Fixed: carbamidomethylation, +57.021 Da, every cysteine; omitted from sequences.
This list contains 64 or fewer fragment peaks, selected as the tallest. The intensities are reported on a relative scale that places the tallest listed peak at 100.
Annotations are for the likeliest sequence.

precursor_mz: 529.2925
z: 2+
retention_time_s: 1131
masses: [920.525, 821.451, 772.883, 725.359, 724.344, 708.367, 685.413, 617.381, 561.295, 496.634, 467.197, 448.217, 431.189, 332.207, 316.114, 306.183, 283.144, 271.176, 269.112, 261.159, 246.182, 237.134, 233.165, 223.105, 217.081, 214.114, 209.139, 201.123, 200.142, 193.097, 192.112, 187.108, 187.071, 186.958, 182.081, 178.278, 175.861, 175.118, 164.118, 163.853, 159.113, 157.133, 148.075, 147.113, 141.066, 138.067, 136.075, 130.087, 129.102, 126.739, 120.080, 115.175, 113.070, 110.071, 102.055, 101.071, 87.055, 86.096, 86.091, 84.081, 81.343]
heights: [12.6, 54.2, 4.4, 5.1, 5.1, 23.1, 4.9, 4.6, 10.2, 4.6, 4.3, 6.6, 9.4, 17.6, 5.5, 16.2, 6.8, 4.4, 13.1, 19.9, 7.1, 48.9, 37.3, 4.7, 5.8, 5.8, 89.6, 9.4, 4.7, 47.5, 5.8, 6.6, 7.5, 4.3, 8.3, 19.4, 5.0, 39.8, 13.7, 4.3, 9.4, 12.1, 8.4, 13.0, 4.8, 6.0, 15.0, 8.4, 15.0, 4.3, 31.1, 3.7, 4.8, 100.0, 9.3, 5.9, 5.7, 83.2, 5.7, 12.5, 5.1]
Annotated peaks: 110.071 = H immonium | 209.139 = a2 | 86.096 = L/I immonium | 821.451 = y7 | 237.134 = b2 | 175.118 = y1 | 233.165 = internal LF-CO | 120.080 = F immonium | 708.367 = y6 | 261.159 = internal LF | 332.207 = b3-H2O | 920.525 = y8 | 561.295 = y5 | 431.189 = y4-NH3 | 448.217 = y4 | 217.081 = internal TD
Best hit: HVLFLGTDR
Probability: 0.99
Calculated monoisotopic mass: 1056.5716 Da | Precursor mass error: -1.1 ppm | Share of listed intensity explained: 61% | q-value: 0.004 | Protein: Semaphorin-3C (SEMA3C, Q99985) | Protein's organism: Homo sapiens | Precursor neutral mass: 1056.570 Da | Termini: one end was not made by the enzyme | Order not shown by the fragments: G6-D8

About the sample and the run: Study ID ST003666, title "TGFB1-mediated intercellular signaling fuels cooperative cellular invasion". Biological source: Homo sapiens. Conditions of this sample: material: conditioned medium; strain: follower subpopulation. The proteins underwent trypsin digestion. Run on Thermo Orbitrap Fusion Lumos Tribrid, fragmented with HCD.